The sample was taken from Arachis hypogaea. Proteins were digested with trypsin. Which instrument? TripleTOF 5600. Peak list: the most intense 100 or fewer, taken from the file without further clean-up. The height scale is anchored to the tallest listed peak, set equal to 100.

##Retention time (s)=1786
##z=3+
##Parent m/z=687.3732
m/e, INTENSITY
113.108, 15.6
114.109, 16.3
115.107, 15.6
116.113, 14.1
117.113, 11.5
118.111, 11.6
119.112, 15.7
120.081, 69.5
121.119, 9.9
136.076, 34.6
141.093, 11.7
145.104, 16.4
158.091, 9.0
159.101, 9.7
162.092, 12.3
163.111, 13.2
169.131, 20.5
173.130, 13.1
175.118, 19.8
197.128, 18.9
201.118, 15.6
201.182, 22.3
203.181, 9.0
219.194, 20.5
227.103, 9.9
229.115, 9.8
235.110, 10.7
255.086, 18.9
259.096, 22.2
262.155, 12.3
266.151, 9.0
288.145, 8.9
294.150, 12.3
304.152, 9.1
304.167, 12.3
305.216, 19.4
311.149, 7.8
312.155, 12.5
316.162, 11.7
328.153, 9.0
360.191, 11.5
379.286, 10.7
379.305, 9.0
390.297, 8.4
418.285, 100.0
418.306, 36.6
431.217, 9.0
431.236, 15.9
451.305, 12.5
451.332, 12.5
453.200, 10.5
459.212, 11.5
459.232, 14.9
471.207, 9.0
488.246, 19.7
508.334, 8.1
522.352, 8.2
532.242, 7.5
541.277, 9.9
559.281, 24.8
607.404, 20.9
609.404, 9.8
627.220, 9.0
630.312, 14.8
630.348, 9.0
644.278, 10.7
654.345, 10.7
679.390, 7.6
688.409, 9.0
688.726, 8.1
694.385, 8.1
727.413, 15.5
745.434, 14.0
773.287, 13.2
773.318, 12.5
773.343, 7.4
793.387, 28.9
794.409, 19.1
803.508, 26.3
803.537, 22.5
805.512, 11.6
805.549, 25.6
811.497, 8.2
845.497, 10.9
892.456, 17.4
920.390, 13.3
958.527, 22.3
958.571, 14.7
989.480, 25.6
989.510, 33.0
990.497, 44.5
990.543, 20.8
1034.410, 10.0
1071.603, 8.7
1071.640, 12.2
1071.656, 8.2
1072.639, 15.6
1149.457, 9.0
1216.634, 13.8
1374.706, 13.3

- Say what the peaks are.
  imm(Y) 136.076, y9 989.510, y7 793.387, y5 559.281, y1 175.118, y4 488.246, y8 892.456, tag reporter 114.109, tag reporter 119.112, tag reporter 113.108, tag reporter 115.107, b7 isotope 1072.639, y6 630.312, tag reporter 116.113, b4 745.434, y11 1216.634, y2 262.155, b7 1071.640, tag reporter 118.111, tag reporter 117.113, tag reporter 121.119, y5-18 541.277, y1-17 158.091, a1 390.297

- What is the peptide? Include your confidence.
  #1 [+304.2054]-IPETVNLPVYAAPESR: 99%

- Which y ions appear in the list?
  y1, y2, y4, y5, y6, y7, y8, y9 and y11.

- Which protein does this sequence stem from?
  Electron transfer flavoprotein-ubiquinone oxidoreductase (Ahy_A08g039039, A0A445BV27), residues 599 to 614 (other genes whose proteins hold it: 1).